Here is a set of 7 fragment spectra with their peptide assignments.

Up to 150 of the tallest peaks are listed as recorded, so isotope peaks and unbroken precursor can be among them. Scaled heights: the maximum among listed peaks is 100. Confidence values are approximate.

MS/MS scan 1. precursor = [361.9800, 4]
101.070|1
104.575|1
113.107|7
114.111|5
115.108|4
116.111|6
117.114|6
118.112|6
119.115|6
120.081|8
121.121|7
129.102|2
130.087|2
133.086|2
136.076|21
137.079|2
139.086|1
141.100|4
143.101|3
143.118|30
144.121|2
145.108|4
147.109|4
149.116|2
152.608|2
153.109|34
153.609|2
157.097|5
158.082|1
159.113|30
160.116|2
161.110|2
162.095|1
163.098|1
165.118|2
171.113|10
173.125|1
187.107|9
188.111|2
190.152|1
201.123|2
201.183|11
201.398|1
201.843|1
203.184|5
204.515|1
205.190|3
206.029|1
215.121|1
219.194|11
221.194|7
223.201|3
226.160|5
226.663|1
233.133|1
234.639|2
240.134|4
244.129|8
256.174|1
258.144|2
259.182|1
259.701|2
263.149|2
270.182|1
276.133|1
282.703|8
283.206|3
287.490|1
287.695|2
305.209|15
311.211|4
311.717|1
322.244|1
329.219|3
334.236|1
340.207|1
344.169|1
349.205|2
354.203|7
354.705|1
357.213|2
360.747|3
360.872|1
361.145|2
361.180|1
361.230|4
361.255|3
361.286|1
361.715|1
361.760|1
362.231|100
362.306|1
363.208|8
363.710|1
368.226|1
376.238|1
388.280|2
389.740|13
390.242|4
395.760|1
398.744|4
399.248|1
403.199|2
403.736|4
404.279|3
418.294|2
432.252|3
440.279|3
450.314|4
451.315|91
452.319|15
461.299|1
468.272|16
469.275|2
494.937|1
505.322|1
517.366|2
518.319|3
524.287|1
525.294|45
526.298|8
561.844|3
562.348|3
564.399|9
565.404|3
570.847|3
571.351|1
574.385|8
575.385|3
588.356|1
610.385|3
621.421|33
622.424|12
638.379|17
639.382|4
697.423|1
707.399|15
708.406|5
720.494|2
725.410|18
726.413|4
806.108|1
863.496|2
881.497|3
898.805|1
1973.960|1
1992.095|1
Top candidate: [iTRAQ8plex]-YGLSVGLK[iTRAQ8plex]
Posterior probability: 99%
Calculated monoisotopic mass: 1443.8911 Da; Explained intensity: 59%; Bonds covered: 7 of 7; Source protein: Large ribosomal subunit protein uL18 C-terminal eukaryotes domain-containing protein (PTTT1_LOCUS2792, A0A8J9RYD6)
Fragment ions: 113.107 reporter ion, 114.111 reporter ion, 115.108 reporter ion, 116.111 reporter ion, 117.114 reporter ion, 118.112 reporter ion, 119.115 reporter ion, 121.121 reporter ion, 129.102 internal VG-CO, 136.076 immonium Y, 137.079 immonium Y iso1, 143.118 internal GL-CO, 144.121 internal GL-CO iso1, 157.097 internal VG, 159.113 internal SV-CO, 160.116 internal SV-CO iso1, 171.113 internal GL, 187.107 internal SV, 188.111 internal SV iso1, 201.123 internal LS, 226.160 y1²⁺, 226.663 y1²⁺ iso1, 240.134 internal GLS-H2O, 244.129 internal SVG, 258.144 internal GLS, 270.182 internal VGL, 282.703 y2²⁺, 283.206 y2²⁺ iso1, 305.209 tag ion, 311.211 y3²⁺, 357.213 internal GLSV, 440.279 a1, 451.315 y1, 452.319 y1 iso1, 468.272 b1, 469.275 b1 iso1, 525.294 b2, 526.298 b2 iso1, 564.399 y2, 565.404 y2 iso1, 610.385 a3, 621.421 y3, 622.424 y3 iso1, 638.379 b3, 639.382 b3 iso1, 707.399 b4-H2O, 708.406 b4-H2O iso1, 720.494 y4, 725.410 b4, 726.413 b4 iso1, 863.496 b6-H2O, 881.497 b6

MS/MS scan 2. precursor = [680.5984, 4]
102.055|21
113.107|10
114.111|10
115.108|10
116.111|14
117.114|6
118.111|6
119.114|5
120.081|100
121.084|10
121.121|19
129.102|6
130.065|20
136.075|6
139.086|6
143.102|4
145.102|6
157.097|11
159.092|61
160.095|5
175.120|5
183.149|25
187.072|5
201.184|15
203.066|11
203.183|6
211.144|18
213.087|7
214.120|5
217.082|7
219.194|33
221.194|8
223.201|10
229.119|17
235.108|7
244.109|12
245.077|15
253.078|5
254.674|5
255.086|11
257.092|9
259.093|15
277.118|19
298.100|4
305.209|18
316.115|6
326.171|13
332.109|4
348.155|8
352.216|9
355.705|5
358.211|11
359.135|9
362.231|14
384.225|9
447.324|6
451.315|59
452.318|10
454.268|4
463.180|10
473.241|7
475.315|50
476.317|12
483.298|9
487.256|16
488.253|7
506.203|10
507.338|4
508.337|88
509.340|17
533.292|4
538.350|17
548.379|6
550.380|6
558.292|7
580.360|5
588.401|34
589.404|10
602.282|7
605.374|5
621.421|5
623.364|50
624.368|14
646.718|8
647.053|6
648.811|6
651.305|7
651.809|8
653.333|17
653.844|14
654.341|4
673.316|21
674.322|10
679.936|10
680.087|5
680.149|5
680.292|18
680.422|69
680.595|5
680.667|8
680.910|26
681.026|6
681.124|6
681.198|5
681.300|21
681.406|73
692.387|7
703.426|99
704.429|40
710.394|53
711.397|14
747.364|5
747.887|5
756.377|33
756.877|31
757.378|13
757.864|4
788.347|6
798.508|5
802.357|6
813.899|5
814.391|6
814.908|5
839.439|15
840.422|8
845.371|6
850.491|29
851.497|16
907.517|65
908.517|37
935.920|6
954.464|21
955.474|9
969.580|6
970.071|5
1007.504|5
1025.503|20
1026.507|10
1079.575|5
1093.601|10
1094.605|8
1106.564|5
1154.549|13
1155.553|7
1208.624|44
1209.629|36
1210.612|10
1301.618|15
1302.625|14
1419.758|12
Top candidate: [iTRAQ8plex]-GLLDFGWDPIFEADESDGK[iTRAQ8plex]
Posterior probability: 99%
Calculated monoisotopic mass: 2718.3638 Da; Explained intensity: 66%; Bonds covered: 17 of 18; Source protein: XTP/dITP diphosphatase (PTTT1_LOCUS43441, A0A8J9X8L7)
Fragment ions: 102.055 immonium E, 113.107 reporter ion, 114.111 reporter ion, 115.108 reporter ion, 116.111 reporter ion, 117.114 reporter ion, 118.111 reporter ion, 119.114 reporter ion, 121.121 reporter ion, 159.092 immonium W, 160.095 immonium W iso1, 183.149 internal PI-CO, 187.072 internal AD, 203.066 internal SD, 211.144 internal PI, 213.087 internal DP, 217.082 internal ES, 229.119 internal LD, 244.109 internal GW, 245.077 internal DE, 254.674 y2²⁺, 277.118 internal FE, 298.100 internal EAD-H2O, 305.209 tag ion, 316.115 internal EAD, 326.171 internal DPI, 332.109 internal DES, 348.155 internal FEA, 355.705 y4²⁺, 358.211 internal PIF, 359.135 internal GWD, 362.231 b1, 447.324 a2, 451.315 y1, 452.318 y1 iso1, 463.180 internal FEAD, 473.241 internal DPIF, 475.315 b2, 476.317 b2 iso1, 487.256 internal PIFE, 506.203 internal DFGW, 508.337 y2, 509.340 y2 iso1, 558.292 internal PIFEA, 588.401 b3, 589.404 b3 iso1, 623.364 y3, 624.368 y3 iso1, 651.305 y9²⁺, 651.809 y9²⁺ iso1, 673.316 internal PIFEAD, 674.322 internal PIFEAD iso1, 680.595 prec⁴⁺, 692.387 y4-H2O, 703.426 b4, 704.429 b4 iso1, 710.394 y4, 711.397 y4 iso1, 747.364 y11-H2O²⁺, 756.377 y11²⁺, 756.877 y11²⁺ iso1, 757.378 y11²⁺ iso2, 813.899 y12²⁺, 839.439 y5, 850.491 b5, 851.497 b5 iso1, 907.517 b6, 908.517 b6 iso1, 954.464 y6, 955.474 y6 iso1, 1007.504 y7-H2O, 1025.503 y7, 1026.507 y7 iso1, 1093.601 b7, 1094.605 b7 iso1, 1154.549 y8, 1155.553 y8 iso1, 1208.624 b8, 1209.629 b8 iso1, 1301.618 y9, 1302.625 y9 iso1

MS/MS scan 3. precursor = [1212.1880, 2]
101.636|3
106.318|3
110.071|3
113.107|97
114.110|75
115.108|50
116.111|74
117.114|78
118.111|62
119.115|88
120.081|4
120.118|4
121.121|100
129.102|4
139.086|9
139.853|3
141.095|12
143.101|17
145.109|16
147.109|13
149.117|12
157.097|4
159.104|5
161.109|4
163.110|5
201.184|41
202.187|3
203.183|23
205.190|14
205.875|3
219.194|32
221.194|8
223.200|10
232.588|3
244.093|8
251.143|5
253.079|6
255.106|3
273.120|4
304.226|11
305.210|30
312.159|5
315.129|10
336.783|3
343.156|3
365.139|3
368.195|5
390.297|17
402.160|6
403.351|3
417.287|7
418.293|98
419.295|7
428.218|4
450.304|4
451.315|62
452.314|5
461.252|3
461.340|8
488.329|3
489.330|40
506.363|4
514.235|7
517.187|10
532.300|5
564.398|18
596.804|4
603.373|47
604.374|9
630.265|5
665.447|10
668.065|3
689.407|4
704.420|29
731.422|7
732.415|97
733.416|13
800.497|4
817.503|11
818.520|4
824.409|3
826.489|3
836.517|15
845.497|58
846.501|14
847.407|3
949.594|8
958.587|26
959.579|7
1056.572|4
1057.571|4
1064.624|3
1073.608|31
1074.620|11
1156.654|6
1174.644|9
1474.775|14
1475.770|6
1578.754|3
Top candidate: [iTRAQ8plex]-LANEIIDTANDIGNTIK[iTRAQ8plex]
Posterior probability: 99%
Calculated monoisotopic mass: 2422.3529 Da; Explained intensity: 78%; Bonds covered: 14 of 16; Source protein: Small ribosomal subunit protein uS7c (rps7, A0T0K5)
Fragment ions: 113.107 reporter ion, 114.110 reporter ion, 115.108 reporter ion, 116.111 reporter ion, 117.114 reporter ion, 118.111 reporter ion, 119.115 reporter ion, 120.118 reporter ion, 121.121 reporter ion, 244.093 internal NE, 255.106 internal GNT-H2O, 273.120 internal GNT, 305.210 tag ion, 315.129 internal ANE, 390.297 a1, 402.160 internal DTAN, 418.293 b1, 419.295 b1 iso1, 451.315 y1, 452.314 y1 iso1, 461.340 a2, 489.330 b2, 564.398 y2, 603.373 b3, 604.374 b3 iso1, 665.447 y3, 704.420 a4, 732.415 b4, 733.416 b4 iso1, 817.503 a5, 836.517 y5, 845.497 b5, 846.501 b5 iso1, 949.594 y6, 958.587 b6, 1056.572 b7-NH3, 1057.571 b7-NH3 iso1, 1064.624 y7, 1073.608 b7, 1074.620 b7 iso1, 1156.654 b8-H2O, 1174.644 b8, 1474.775 b11, 1475.770 b11 iso1

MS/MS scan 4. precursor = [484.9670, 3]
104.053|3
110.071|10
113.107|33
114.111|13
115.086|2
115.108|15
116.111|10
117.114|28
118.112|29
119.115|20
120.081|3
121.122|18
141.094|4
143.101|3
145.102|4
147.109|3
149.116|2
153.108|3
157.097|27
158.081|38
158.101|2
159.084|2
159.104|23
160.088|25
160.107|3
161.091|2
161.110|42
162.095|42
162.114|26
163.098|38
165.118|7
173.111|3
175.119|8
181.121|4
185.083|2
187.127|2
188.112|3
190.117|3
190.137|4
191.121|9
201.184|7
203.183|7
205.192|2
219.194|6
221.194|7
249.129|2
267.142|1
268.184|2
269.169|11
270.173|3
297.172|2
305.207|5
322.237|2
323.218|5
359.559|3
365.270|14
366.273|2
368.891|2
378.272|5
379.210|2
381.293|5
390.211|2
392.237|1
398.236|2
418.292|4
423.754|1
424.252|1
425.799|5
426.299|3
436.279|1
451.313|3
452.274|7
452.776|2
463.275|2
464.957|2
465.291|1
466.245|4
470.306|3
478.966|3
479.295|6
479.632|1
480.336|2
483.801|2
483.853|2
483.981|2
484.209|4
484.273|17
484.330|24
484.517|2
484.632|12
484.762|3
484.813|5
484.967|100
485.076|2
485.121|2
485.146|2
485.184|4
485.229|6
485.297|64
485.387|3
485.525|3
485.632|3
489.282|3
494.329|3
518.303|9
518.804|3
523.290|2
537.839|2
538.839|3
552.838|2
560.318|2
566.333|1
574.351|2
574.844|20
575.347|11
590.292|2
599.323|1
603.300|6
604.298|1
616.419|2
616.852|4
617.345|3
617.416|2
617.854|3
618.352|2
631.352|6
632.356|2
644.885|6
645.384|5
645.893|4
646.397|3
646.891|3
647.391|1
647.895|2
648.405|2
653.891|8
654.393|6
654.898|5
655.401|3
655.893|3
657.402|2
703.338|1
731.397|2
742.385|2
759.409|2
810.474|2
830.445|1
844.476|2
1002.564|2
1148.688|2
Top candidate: [iTRAQ8plex]-IK[iTRAQ8plex]HSFGR
Posterior probability: 90%
Calculated monoisotopic mass: 1451.8822 Da; Explained intensity: 31%; Bonds covered: 5 of 6; Source protein: MHD domain-containing protein (AP2mu, B7FSB1)
Fragment ions: 110.071 immonium H, 113.107 reporter ion, 114.111 reporter ion, 115.108 reporter ion, 116.111 reporter ion, 117.114 reporter ion, 118.112 reporter ion, 119.115 reporter ion, 121.122 reporter ion, 175.119 y1, 379.210 y3, 418.292 b1, 425.799 b2²⁺, 426.299 b2²⁺ iso1, 466.245 y4, 478.966 prec-H2O³⁺, 479.295 prec-NH3³⁺, 479.632 prec-NH3³⁺ iso1, 484.967 prec³⁺, 494.329 b3²⁺, 518.303 y6²⁺, 518.804 y6²⁺ iso1, 537.839 b4²⁺, 603.300 y5, 604.298 y5 iso1

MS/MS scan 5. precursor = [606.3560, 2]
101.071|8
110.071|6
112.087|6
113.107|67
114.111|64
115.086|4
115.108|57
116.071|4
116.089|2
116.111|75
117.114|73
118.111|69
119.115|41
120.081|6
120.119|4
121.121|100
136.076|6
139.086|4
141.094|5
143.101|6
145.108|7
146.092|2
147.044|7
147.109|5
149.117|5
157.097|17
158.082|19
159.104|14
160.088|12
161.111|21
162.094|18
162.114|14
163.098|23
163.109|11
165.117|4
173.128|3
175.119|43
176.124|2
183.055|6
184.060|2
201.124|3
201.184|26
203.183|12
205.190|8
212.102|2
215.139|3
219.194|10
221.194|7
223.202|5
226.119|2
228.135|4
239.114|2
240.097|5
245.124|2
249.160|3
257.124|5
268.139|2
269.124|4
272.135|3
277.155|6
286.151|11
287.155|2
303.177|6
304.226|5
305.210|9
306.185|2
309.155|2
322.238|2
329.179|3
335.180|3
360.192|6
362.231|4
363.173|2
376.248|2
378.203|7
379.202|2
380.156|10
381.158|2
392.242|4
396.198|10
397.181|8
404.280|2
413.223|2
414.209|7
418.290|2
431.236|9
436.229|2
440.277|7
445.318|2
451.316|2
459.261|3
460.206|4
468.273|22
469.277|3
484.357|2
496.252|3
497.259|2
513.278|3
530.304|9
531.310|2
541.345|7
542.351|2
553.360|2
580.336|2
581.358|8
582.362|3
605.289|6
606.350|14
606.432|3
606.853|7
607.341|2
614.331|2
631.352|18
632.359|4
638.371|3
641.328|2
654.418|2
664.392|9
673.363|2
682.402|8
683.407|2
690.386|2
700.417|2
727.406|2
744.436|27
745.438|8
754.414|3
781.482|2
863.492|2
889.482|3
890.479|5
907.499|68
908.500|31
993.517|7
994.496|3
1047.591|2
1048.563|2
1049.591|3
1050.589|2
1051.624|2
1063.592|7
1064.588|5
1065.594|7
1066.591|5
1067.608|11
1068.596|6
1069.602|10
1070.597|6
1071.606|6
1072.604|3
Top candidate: [iTRAQ8plex]-YLTVQQR
Posterior probability: 99%
Calculated monoisotopic mass: 1210.6977 Da; Explained intensity: 54%; Bonds covered: 6 of 6; Source protein: Plastid lipid-associated protein/fibrillin conserved domain-containing protein (PTTT1_LOCUS54028, A0A8J9SJ76)
Fragment ions: 101.071 immonium Q, 112.087 immonium R-NH3, 113.107 reporter ion, 114.111 reporter ion, 115.108 reporter ion, 116.111 reporter ion, 117.114 reporter ion, 118.111 reporter ion, 119.115 reporter ion, 120.119 reporter ion, 121.121 reporter ion, 136.076 immonium Y, 175.119 y1, 176.124 y1 iso1, 286.151 y2-NH3, 287.155 y2-NH3 iso1, 303.177 y2, 305.210 tag ion, 329.179 internal TVQ, 413.223 y3-H2O, 414.209 y3-NH3, 431.236 y3, 440.277 a1, 468.273 b1, 469.277 b1 iso1, 513.278 y4-NH3, 530.304 y4, 531.310 y4 iso1, 553.360 a2, 581.358 b2, 582.362 b2 iso1, 614.331 y5-NH3, 631.352 y5, 632.359 y5 iso1, 654.418 a3, 664.392 b3-H2O, 682.402 b3, 683.407 b3 iso1, 727.406 y6-NH3, 744.436 y6, 745.438 y6 iso1, 781.482 b4

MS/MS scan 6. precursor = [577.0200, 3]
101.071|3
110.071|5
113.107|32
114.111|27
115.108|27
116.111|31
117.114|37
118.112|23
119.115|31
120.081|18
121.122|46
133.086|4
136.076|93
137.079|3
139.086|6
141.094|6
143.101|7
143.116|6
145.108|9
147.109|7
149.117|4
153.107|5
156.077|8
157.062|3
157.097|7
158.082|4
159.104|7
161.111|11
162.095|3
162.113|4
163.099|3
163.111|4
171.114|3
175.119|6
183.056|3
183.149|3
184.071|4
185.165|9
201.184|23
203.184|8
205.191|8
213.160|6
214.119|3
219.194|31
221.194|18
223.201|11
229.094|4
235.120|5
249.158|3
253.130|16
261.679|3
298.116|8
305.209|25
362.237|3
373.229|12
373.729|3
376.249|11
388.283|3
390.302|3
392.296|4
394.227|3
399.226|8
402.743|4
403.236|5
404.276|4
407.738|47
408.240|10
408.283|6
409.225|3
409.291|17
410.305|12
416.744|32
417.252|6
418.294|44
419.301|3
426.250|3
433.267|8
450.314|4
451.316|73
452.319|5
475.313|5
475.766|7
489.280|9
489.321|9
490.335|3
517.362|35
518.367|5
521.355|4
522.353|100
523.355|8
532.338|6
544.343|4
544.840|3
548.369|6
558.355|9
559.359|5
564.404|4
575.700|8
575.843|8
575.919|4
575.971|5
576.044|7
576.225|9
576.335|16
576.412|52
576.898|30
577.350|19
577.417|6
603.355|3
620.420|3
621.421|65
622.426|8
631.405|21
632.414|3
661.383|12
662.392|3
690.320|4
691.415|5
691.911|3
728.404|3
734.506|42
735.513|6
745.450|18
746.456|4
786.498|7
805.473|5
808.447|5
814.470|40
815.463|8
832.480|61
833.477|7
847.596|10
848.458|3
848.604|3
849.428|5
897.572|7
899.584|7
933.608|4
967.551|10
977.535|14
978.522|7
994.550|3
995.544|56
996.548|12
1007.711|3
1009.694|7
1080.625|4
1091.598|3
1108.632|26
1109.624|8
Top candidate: [iTRAQ8plex]-LVNNSYLVAK[iTRAQ8plex]
Posterior probability: 99%
Calculated monoisotopic mass: 1728.0395 Da; Explained intensity: 57%; Bonds covered: 9 of 9; Source protein: AAA+ ATPase domain-containing protein (PHATRDRAFT_17504, B7FPI1)
Fragment ions: 113.107 reporter ion, 114.111 reporter ion, 115.108 reporter ion, 116.111 reporter ion, 117.114 reporter ion, 118.112 reporter ion, 119.115 reporter ion, 121.122 reporter ion, 136.076 immonium Y, 137.079 immonium Y iso1, 143.116 internal VA-CO, 171.114 internal VA, 185.165 internal LV-CO, 213.160 internal LV, 214.119 internal VN, 229.094 internal NN, 261.679 y2²⁺, 305.209 tag ion, 390.302 a1, 418.294 b1, 419.301 b1 iso1, 451.316 y1, 452.319 y1 iso1, 517.362 b2, 518.367 b2 iso1, 522.353 y2, 523.355 y2 iso1, 621.421 y3, 622.426 y3 iso1, 631.405 b3, 632.414 b3 iso1, 734.506 y4, 735.513 y4 iso1, 745.450 b4, 746.456 b4 iso1, 814.470 b5-H2O, 815.463 b5-NH3, 832.480 b5, 833.477 b5 iso1, 897.572 y5, 967.551 a6, 977.535 b6-H2O, 978.522 b6-NH3, 995.544 b6, 996.548 b6 iso1, 1080.625 y7-H2O, 1091.598 b7-NH3, 1108.632 b7

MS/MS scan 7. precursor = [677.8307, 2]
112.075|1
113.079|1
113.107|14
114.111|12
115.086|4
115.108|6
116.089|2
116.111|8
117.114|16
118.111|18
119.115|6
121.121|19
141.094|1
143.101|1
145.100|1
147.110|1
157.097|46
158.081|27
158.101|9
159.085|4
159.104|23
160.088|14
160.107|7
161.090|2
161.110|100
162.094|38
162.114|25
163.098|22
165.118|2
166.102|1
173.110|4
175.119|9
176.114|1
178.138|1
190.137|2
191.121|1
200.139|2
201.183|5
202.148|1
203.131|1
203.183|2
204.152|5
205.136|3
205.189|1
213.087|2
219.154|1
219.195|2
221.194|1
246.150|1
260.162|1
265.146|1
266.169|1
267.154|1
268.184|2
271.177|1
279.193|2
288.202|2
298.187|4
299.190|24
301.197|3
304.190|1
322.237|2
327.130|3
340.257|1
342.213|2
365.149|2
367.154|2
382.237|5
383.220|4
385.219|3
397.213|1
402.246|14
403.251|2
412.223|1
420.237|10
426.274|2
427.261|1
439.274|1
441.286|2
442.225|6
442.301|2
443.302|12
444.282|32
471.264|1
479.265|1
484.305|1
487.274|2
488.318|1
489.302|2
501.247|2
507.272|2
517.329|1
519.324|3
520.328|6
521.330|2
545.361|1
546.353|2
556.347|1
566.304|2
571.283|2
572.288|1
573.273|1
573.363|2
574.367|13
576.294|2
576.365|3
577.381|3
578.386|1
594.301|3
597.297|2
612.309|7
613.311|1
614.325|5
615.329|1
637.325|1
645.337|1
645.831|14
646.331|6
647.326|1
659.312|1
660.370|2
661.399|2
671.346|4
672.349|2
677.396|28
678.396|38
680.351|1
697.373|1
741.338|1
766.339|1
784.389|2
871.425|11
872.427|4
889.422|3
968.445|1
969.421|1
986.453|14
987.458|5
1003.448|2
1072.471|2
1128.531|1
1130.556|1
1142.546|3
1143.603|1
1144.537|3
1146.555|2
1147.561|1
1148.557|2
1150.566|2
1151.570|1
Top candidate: [iTRAQ8plex]-DSSM[Oxidation]PDNIR
Posterior probability: 90%
Calculated monoisotopic mass: 1353.6501 Da; Explained intensity: 23%; Bonds covered: 7 of 8; Source protein: arginine--tRNA ligase (PHATRDRAFT_bd552, B7S469)
Fragment ions: 113.107 reporter ion, 114.111 reporter ion, 115.108 reporter ion, 116.111 reporter ion, 117.114 reporter ion, 118.111 reporter ion, 119.115 reporter ion, 121.121 reporter ion, 175.119 y1, 271.177 y2-NH3, 288.202 y2, 385.219 y3-NH3, 402.246 y3, 403.251 y3 iso1, 420.237 b1, 507.272 b2, 566.304 a3, 576.294 b3-H2O, 594.301 b3, 597.297 y5-NH3, 614.325 y5, 615.329 y5 iso1, 645.831 prec-CH4SO²⁺, 646.331 prec-CH4SO²⁺ iso1, 741.338 b4, 784.389 y7-CH4SO, 871.425 y8-CH4SO, 872.427 y8-CH4SO iso1, 889.422 b6-CH4SO

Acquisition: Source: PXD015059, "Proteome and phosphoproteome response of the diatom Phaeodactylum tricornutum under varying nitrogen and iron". Sampled organism(s): Phaeodactylum tricornutum. Enzyme used for proteolysis: trypsin. Spectrometer: LTQ Orbitrap Velos.